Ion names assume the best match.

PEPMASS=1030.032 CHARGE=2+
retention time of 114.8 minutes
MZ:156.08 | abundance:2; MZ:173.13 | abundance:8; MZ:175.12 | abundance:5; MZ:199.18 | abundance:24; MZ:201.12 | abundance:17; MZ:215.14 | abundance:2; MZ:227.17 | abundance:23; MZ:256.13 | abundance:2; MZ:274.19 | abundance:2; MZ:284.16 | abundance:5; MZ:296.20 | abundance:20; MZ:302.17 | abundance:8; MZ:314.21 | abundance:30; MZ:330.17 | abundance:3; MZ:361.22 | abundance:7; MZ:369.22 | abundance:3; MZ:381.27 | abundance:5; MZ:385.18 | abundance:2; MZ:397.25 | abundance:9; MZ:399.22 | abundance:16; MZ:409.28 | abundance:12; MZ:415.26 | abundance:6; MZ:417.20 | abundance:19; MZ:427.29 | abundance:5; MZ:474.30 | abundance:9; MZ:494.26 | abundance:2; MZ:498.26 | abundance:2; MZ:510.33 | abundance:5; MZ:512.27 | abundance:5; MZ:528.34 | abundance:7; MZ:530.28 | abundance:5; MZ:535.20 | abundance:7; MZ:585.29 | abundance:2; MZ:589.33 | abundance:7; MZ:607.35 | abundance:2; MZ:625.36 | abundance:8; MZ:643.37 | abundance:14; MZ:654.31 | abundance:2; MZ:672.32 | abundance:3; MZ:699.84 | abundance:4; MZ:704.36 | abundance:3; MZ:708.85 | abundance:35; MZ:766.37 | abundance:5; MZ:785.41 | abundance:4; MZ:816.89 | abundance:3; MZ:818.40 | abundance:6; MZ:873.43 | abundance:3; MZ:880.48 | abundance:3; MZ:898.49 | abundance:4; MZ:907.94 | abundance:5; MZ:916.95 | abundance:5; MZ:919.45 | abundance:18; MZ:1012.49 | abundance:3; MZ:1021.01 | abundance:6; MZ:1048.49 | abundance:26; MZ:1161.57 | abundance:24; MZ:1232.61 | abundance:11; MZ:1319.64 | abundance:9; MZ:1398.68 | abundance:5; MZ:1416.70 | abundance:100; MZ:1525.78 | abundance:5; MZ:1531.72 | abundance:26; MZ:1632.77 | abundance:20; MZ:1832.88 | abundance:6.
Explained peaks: int IS-CO = 173.13 | y1 = 175.12 | a2 = 199.18 | int IS = 201.12 | int LT = 215.14 | b2 = 227.17 | y2 = 274.19 | int SLT-H2O = 284.16 | b3-H2O = 296.20 | int SLT = 302.17 | b3 = 314.21 | int LTD = 330.17 | y3 = 361.22 | b4-H2O = 409.28 | int ISLT = 415.26 | int SLTD = 417.20 | b4 = 427.29 | y4 = 474.30 | b5-H2O = 510.33 | b5 = 528.34 | y5 = 589.33 | b6-H2O = 625.36 | b6 = 643.37 | y13-H2O^2 = 699.84 | y6 = 704.36 | y13^2 = 708.85 | y14^2 = 766.37 | y15^2 = 816.89 | y7 = 818.40 | y16^2 = 873.43 | b9-H2O = 880.48 | b9 = 898.49 | y17-H2O^2 = 907.94 | y17^2 = 916.95 | y8 = 919.45 | y9 = 1048.49 | y10 = 1161.57 | y11 = 1232.61 | y12 = 1319.64 | y13-H2O = 1398.68 | y13 = 1416.70 | y14 = 1531.72 | y15 = 1632.77 | y17 = 1832.88
Candidate sequences:
  LISLTDPSALETNDDLSVR	secure, 99%
Molecular formula: C87H147N23O34; Share of listed intensity explained: 87%; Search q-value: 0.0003; Residues the ladder does not order: none

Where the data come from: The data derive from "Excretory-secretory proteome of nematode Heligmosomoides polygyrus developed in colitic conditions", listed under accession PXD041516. Sample source (organism): Heligmosomoides polygyrus bakeri. L4 larvae collected 6 days post infection, cultured in vitro by sex; excretory-secretory proteins trypsin digested; LC-MS/MS on LTQ Orbitrap Elite (HCD); Mascot search against NCBInr Nematoda. The sample: material: excretory-secretory products; time: L4 stage (6 days post infection). Protease for the digest: trypsin. The spectra were recorded on LTQ Orbitrap Elite.